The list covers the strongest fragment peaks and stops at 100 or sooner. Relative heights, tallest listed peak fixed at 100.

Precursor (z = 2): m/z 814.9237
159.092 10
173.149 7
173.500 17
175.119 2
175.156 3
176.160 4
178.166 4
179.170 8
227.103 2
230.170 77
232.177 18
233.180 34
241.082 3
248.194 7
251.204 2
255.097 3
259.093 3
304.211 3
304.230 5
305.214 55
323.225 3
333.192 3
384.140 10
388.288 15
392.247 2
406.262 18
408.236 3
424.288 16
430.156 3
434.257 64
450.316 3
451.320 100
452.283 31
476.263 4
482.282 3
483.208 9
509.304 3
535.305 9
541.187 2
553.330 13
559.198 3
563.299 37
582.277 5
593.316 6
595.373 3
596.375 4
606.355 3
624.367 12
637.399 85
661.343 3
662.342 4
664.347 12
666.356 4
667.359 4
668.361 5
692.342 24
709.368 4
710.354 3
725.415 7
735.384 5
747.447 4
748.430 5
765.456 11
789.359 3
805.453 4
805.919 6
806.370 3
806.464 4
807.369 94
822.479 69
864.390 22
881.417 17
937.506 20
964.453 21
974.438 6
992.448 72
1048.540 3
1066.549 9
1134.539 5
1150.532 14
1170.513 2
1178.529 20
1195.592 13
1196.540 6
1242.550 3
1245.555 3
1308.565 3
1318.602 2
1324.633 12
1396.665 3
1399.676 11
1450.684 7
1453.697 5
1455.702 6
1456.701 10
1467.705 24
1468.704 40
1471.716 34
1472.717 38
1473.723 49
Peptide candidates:
* (+304.21)-EEEDGQWK(+304.21) - 99%
Modified residues: a TMTpro tag on the N-terminus and a TMTpro tag on K8; Share of listed intensity explained: 55%; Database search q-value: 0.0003; Taxon: Rattus norvegicus; Neutral mass: 1627.833 Da
Marked peaks: 451.320 -> y1; 637.399 -> y2; 765.456 -> y3; 822.479 -> y4; 937.506 -> y5; 1066.549 -> y6; 1195.592 -> y7; 434.257 -> b1; 563.299 -> b2; 692.342 -> b3; 807.369 -> b4; 864.390 -> b5; 992.448 -> b6; 1178.529 -> b7; 747.447 -> y3-H2O; 748.430 -> y3-NH3; 805.453 -> y4-NH3; 1048.540 -> y6-H2O; 789.359 -> b4-H2O; 974.438 -> b6-H2O; 406.262 -> a1; 535.305 -> a2; 664.347 -> a3; 964.453 -> a6; 1150.532 -> a7; 805.919 -> precursor-H2O 2+; 241.082 -> int. EE-H2O; 259.093 -> int. EE; 430.156 -> int. EDGQ; 159.092 -> Imm-W; 305.214 -> cleaved tag

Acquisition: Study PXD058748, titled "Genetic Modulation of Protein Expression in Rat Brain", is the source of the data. The sample derives from Rattus norvegicus. Recorded for this sample: material: whole brain. The protease here was trypsin. Acquired on Orbitrap Fusion with HCD.